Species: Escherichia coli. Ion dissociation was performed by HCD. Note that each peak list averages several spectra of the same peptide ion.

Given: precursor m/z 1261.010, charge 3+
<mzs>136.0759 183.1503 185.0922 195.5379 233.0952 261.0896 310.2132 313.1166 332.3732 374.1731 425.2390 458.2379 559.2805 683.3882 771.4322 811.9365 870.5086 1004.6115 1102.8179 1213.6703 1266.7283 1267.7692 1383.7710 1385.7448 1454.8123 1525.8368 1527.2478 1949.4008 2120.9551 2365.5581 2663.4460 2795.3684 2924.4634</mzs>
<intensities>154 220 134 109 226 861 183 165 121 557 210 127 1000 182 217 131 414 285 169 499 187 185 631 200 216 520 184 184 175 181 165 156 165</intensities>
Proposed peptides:
1. EMLPLVDKPLIQYVVN[+0.9840]EC[+57.0215]IAAGITEIVLVTHSSK 90%
PTMs: deamidation on N16 and carbamidomethylation on C18 | Theoretical neutral mass: 3780.0093 Da | Order not shown by the fragments: E1-M2, P4-I19, G22-I23, T24-I26, L28-V29, H31-K34
Peaks accounted for: 458.2379: y4, 559.2805: y5, 771.4322: y7, 870.5086: y8, 1213.6703: y11, 1383.7710: y13, 1454.8123: y14, 1525.8368: y15, 261.0896: b2, 374.1731: b3, 811.9365: b14-NH3^2, 233.0952: a2, 310.2132: internal PLV, 425.2390: internal PLVD, 136.0759: imm. Y